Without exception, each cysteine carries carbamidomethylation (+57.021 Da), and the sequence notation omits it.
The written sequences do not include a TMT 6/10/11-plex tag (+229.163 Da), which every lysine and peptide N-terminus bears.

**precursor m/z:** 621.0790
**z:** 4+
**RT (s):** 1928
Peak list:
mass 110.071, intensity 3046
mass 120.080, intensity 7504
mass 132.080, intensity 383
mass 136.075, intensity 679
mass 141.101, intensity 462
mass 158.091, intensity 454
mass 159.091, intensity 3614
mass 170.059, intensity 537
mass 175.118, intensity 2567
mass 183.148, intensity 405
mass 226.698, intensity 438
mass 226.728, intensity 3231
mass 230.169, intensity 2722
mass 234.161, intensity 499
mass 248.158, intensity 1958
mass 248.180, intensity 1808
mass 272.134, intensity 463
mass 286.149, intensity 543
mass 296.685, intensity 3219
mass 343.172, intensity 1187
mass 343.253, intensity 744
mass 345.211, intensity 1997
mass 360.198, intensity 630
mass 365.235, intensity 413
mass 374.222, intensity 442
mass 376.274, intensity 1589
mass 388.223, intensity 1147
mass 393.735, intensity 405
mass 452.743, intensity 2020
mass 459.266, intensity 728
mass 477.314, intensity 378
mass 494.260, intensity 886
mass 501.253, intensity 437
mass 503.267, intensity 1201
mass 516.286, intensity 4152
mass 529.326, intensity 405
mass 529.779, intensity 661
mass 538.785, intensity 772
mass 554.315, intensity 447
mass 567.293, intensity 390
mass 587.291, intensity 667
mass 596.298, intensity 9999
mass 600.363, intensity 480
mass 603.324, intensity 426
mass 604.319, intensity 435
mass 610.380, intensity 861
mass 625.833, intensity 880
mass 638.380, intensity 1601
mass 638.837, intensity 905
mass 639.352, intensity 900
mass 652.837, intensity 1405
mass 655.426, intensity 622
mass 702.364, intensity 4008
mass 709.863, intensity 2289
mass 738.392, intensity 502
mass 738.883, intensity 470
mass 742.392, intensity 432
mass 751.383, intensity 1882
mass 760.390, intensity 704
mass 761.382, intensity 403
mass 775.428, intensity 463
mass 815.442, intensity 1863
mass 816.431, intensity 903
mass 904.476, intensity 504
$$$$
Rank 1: LTGHHETADINTFLWGVANR, 90%
Modified residues: only the fixed ones
Elemental formula: C108[13C]4H170N31[15N]O32
Calculated mass: 2480.2763 Da
Mass error: +4.2 ppm
Intensity explained: 68%
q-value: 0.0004
Fragment annotation: {"596.298": "b9++", "120.080": "imm. F", "516.286": "y5+", "702.364": "y6+", "159.091": "imm. W", "110.071": "imm. H", "230.169": "cleaved tag", "175.118": "y1+", "709.863": "b11++", "452.743": "b6++", "751.383": "b12-H2O++", "815.442": "y7+", "638.380": "b4+", "652.837": "b10++", "503.267": "b7++", "343.172": "y3-NH3+", "388.223": "b5++", "494.260": "b7-H2O++", "610.380": "a4+", "538.785": "b8++", "343.253": "b1+", "459.266": "y4+", "760.390": "b12++", "587.291": "b9-H2O++", "529.779": "b8-H2O++", "360.198": "y3+", "904.476": "b6+", "738.883": "y13++", "272.134": "y2-NH3+", "158.091": "y1-NH3+"}

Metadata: This sample is of Arabidopsis thaliana origin. Sample details: material: whole seedlings. Protein digestion was performed with trypsin. Peptides were fragmented with HCD and the spectra were recorded on Q Exactive.